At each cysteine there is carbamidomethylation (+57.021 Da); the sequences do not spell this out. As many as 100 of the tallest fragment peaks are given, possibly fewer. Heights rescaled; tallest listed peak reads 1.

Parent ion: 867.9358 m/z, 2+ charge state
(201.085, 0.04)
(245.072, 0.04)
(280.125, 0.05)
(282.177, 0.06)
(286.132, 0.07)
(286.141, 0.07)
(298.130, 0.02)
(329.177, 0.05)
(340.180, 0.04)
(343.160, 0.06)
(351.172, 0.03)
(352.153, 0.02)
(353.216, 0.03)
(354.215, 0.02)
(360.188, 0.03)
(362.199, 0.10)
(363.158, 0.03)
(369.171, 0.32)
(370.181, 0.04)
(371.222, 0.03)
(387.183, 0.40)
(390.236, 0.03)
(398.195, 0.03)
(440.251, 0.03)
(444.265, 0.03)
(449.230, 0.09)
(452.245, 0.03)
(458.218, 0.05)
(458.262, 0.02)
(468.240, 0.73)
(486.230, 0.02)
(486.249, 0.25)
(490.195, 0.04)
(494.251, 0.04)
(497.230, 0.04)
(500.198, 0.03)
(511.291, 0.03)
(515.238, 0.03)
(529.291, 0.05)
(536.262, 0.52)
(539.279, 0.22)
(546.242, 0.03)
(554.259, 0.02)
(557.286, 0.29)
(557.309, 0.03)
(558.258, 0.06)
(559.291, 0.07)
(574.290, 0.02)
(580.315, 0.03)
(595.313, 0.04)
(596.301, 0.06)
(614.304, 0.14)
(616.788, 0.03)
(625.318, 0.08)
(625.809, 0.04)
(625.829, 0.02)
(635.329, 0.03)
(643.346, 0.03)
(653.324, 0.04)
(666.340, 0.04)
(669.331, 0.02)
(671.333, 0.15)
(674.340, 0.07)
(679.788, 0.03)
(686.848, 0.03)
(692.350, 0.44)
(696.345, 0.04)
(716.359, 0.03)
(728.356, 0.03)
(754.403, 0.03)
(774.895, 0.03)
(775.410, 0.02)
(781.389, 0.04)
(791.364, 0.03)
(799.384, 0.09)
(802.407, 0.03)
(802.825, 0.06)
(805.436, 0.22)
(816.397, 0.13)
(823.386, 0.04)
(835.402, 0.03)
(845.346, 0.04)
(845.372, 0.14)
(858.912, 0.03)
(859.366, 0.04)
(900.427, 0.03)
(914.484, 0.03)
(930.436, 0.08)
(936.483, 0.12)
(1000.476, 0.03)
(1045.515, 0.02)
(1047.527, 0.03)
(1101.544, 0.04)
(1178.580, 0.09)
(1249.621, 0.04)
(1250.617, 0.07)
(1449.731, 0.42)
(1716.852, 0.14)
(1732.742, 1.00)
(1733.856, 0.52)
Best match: DAVTVAGGQMLGVSSQSK
Confidence: 99%
Formula: C71H123N21O27S
Error: -2.7 ppm
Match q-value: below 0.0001
Fragment annotation:
y3	362.199
y4	449.230
y5	536.262
y6	635.329
y7	692.350
y8	805.436
y9	936.483
y12	1178.580
y13	1249.621
y13^2	625.318
y15	1449.731
y16^2	774.895
b3	286.141
b4	387.183
b5	486.249
b6	557.286
b7	614.304
b8	671.333
b9	799.384
b10	930.436
y7-H2O	674.340
y10-NH3	1047.527
y13-NH3^2	616.788
y14-NH3^2	666.340
y15-H2O^2	716.359
b4-H2O	369.171
b5-H2O	468.240
b6-H2O	539.279
b7-H2O	596.301
b8-H2O	653.324
b9-H2O	781.389
a6	529.291
parent-H2O^2	858.912
internal-TVAG	329.177
internal-AVTV	371.222

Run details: Peptides were produced with trypsin as the protease.